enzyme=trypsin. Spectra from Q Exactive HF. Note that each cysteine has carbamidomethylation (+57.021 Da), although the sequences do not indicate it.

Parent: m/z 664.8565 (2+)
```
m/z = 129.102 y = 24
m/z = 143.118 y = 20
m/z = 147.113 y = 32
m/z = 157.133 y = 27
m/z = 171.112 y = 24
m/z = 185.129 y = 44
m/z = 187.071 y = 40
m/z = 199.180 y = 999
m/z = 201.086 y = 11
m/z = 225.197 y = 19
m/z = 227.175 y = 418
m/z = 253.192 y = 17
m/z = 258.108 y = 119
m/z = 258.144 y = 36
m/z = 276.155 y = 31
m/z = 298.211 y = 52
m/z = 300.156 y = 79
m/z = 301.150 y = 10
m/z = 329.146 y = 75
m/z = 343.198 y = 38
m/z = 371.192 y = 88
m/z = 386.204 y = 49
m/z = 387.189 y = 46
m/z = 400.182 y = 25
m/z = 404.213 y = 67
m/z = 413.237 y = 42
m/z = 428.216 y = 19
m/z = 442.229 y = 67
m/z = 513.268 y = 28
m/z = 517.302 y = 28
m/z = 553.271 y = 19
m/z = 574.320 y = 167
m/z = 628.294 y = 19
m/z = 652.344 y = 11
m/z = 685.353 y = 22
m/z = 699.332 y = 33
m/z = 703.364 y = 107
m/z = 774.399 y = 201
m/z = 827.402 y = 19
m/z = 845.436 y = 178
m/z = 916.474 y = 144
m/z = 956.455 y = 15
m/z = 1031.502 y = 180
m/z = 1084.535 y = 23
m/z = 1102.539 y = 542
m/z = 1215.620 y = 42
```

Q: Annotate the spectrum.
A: y1-H2O (129.102), int(GL-CO) (143.118), y1 (147.113), int(IA-CO) (157.133), int(GL) (171.112), int(IA) (185.129), int(AD) (187.071), a2 (199.180), int(AE) (201.086), b2 (227.175), int(QQ(deam)) (258.108), y2-H2O (258.144), y2 (276.155), b3 (298.211), int(IAD) (300.156), int(ADAA) (329.146), int(LQQ(deam)) (371.192), y3-H2O (386.204), y3-NH3 (387.189), y3 (404.213), b4 (413.237), int(EGLQ) (428.216), y4 (517.302), y5 (574.320), y6-H2O (685.353), y6 (703.364), y7 (774.399), y8 (845.436), y9 (916.474), y10 (1031.502), y11-H2O (1084.535), y11 (1102.539), y12 (1215.620)

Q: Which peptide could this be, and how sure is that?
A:
1. IIADAAAEGLQQ(deam)K (0.98)

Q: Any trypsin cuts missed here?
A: The peptide contains none.